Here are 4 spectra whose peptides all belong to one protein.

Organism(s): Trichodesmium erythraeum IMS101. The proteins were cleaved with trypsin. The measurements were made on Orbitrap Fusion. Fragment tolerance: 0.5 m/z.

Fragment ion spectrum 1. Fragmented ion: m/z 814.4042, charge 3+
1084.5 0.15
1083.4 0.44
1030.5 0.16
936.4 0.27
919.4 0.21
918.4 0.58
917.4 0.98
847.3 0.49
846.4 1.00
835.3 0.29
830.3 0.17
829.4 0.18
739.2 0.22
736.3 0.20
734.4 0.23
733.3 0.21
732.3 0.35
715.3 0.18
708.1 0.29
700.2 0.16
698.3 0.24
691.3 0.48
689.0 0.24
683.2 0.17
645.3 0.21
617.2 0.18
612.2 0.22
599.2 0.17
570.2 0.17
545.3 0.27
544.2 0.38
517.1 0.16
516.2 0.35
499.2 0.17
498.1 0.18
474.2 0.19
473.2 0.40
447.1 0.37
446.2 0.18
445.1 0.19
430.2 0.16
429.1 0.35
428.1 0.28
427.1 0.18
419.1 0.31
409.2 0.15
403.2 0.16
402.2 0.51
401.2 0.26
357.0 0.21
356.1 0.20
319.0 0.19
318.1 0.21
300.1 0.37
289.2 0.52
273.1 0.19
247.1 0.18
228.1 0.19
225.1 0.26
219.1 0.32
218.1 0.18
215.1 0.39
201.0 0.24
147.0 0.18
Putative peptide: ELGFSTVSC(+57.02)ASTGNLANSTAAIAAK (secure)
Explained peaks: 147.0: y1, 201.0: y2-NH3, 215.1: a2, 218.1: y2, 225.1: b2-H2O, 289.2: y3, 300.1: b3, 402.2: y4, 403.2: y4 M+1, 419.1: a4, 429.1: b4-H2O, 447.1: b4, 473.2: y5, 516.2: b5-H2O or y11²⁺, 544.2: y6, 617.2: b6-H2O, 645.3: y7, 715.3: y8-NH3, 732.3: y8, 733.3: y8 M+1, 734.4: b7, 829.4: y9-NH3, 846.4: y9, 847.3: y9 M+1, 917.4: y10, 918.4: y10 M+1, 1030.5: y11

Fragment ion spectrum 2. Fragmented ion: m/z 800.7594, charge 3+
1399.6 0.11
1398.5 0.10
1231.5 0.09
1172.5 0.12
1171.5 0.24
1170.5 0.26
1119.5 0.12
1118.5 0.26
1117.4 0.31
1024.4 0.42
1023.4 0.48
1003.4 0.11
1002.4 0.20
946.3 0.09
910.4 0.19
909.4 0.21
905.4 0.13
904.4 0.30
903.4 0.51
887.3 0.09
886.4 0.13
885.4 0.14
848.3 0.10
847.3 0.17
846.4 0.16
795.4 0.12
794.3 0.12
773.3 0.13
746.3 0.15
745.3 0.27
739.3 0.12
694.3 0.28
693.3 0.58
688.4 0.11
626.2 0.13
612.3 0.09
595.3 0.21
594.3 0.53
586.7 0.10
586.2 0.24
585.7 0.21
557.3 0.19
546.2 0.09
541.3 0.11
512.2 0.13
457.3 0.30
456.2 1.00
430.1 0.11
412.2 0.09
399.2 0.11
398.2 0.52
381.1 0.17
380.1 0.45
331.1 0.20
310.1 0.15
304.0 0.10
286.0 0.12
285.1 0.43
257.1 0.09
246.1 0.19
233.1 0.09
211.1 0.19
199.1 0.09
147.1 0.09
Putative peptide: HFLPVVTDNFIDVGTGMTPLVK (secure)
Explained peaks: 147.1: y1, 246.1: y2, 257.1: a2, 285.1: b2, 380.1: b3-H2O, 398.2: b3, 399.2: b3 M+1, 456.2: y4, 457.3: y4 M+1, 512.2: b9²⁺, 557.3: y5, 586.2: b10²⁺, 594.3: b5, 595.3: b5 M+1, 688.4: y6, 693.3: b6, 694.3: b6 M+1, 745.3: y7, 794.3: b7, 846.4: y8, 885.4: y9-H2O, 903.4: y9, 904.4: y9 M+1, 909.4: b8, 1002.4: y10, 1003.4: y10 M+1, 1023.4: b9, 1117.4: y11, 1118.5: y11 M+1, 1170.5: b10, 1171.5: b10 M+1, 1398.5: b12

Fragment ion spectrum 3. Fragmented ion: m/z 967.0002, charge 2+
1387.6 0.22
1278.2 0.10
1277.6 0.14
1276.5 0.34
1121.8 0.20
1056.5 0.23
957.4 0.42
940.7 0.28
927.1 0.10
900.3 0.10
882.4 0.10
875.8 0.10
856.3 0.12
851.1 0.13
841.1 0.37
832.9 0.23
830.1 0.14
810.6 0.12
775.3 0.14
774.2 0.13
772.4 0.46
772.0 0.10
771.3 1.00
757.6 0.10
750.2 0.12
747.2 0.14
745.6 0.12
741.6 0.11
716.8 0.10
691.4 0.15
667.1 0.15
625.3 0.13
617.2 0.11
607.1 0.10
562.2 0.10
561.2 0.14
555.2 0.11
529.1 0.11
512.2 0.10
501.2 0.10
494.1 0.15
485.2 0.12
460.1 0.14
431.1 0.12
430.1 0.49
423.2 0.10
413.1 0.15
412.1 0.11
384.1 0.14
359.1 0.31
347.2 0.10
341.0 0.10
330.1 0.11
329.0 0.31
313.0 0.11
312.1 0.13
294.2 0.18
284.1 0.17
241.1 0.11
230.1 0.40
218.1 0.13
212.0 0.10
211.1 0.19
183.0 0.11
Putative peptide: TQEAVQGYVGEPLTIEAK (secure)
Explained peaks: 218.1: y2, 230.1: b2, 329.0: y3-H2O, 341.0: b3-H2O, 347.2: y3, 359.1: b3, 412.1: b4-H2O, 413.1: b4-NH3, 430.1: b4, 431.1: b4 M+1, 460.1: y4, 501.2: a5, 512.2: b5-NH3, 529.1: b5, 561.2: y5, 771.3: y7, 882.4: y8-H2O, 900.3: y8, 957.4: y9, 1056.5: y10, 1276.5: y12, 1277.6: y12 M+1, 1387.6: y13-NH3

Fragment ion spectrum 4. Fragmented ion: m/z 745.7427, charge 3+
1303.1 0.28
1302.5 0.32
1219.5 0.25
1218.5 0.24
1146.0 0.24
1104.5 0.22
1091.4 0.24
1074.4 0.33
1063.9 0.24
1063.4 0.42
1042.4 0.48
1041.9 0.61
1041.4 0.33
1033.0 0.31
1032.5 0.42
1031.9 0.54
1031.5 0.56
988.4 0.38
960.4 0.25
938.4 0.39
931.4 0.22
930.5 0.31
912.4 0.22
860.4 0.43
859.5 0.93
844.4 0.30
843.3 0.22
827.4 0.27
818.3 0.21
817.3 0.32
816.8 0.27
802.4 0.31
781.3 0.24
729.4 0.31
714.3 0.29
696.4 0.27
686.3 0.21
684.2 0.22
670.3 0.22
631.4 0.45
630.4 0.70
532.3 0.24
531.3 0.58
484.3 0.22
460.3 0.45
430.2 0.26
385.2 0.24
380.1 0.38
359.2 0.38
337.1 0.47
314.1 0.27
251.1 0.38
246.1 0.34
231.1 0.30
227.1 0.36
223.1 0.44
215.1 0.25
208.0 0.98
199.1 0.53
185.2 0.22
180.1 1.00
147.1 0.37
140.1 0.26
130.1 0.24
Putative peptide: LLAETEGIFTETAGGTTIAVLK (secure)
Explained peaks: 147.1: y1, 180.1: y3²⁺, 199.1: a2, 227.1: b2, 359.2: y3, 430.2: y4, 686.3: a7, 714.3: b7, 781.3: y16-NH3²⁺ or y16-H2O²⁺, 802.4: y8, 827.4: b8, 859.5: y9, 860.4: y9 M+1, 930.5: y10, 931.4: y10 M+1, 960.4: y19-H2O²⁺, 988.4: b20²⁺, 1031.5: y11

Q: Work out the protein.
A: Threonine synthase (Tery_4348, Q10WN4).

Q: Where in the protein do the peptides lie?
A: HFLPVVTDNFIDVGTGMTPLVK (76-97), ELGFSTVSCASTGNLANSTAAIAAK (138-162), LLAETEGIFTETAGGTTIAVLK (350-371), TQEAVQGYVGEPLTIEAK (396-413).

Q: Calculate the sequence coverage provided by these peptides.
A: A total of 87 of 437 residues (20%).